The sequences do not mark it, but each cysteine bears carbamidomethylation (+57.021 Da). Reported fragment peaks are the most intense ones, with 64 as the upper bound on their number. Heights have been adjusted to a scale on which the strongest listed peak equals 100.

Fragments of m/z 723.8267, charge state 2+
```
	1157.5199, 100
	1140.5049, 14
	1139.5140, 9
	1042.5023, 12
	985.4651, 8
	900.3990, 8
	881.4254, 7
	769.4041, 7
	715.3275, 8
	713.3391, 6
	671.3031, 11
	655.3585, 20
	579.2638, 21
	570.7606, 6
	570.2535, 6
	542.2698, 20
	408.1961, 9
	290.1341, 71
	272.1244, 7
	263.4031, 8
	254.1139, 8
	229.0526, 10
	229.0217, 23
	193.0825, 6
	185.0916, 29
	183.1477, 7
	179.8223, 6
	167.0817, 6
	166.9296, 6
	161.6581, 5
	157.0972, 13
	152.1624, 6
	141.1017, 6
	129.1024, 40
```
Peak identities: 193.0825 (y2 +SS), 290.1341 (y3 +P), 542.2698 (b4), 655.3585 (b5 +L), 769.4041 (b6 +N), 985.4651 (b8 +ES), 1042.5023 (b9 +G), 1157.5199 (b10 +D), 579.2638 (b10^2+), 671.3031 (b12^2+ +PS), 272.1244 (y3-18), 881.4254 (b7-17), 1139.5140 (b10-18), 1140.5049 (b10-17), 570.2535 (b10-18^2+), 570.7606 (b10-17^2+), 715.3275 (precursor-17^2+), 157.0972 (int(PS-28)), 167.0817 (int(PS-18)), 185.0916 (int(PS))
Proposed peptide: KEFHLNESGDPSS
How sure: 99%
Theoretical neutral mass: 1445.6423 Da | Intensity explained: 72% | Bond coverage: 8 of 12 | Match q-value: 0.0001 | Neutral mass: 1445.639 Da

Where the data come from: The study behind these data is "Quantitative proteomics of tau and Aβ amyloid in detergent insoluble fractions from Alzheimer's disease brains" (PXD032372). Origin (species): Homo sapiens. Sample details: material: frontal cortex; clinical group: Alzheimer's disease. The proteins had been digested by Lys-N. Note that the data were acquired on Orbitrap Eclipse with HCD fragmentation.